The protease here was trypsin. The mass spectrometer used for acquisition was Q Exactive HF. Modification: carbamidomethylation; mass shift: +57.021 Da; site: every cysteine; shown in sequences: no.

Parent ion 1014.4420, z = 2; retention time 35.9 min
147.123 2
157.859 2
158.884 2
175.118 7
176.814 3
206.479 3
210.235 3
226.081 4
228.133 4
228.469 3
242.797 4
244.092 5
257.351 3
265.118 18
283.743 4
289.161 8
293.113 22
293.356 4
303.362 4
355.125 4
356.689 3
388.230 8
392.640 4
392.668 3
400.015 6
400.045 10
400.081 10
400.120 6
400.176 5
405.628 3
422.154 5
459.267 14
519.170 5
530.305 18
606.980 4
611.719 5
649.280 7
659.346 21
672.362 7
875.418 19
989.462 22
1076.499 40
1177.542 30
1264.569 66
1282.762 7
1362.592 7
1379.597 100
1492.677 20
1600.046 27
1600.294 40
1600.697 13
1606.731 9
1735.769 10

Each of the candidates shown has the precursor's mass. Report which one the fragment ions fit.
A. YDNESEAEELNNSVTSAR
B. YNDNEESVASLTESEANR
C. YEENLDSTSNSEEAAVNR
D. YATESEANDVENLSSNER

C, YEENLDSTSNSEEAAVNR.

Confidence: firm
Assignments: y1 = 175.12 | internal EN-H2O = 226.08 | internal NL = 228.13 | internal EN = 244.09 | a2 = 265.12 | y2 = 289.16 | b2 = 293.11 | y3 = 388.23 | b3 = 422.15 | y4 = 459.27 | b4-NH3 = 519.17 | y5 = 530.31 | b5 = 649.28 | y6 = 659.35 | y8 = 875.42 | y9 = 989.46 | y10 = 1076.50 | y11 = 1177.54 | y12 = 1264.57 | y13 = 1379.60 | y14 = 1492.68 | y15 = 1606.73 | y16 = 1735.77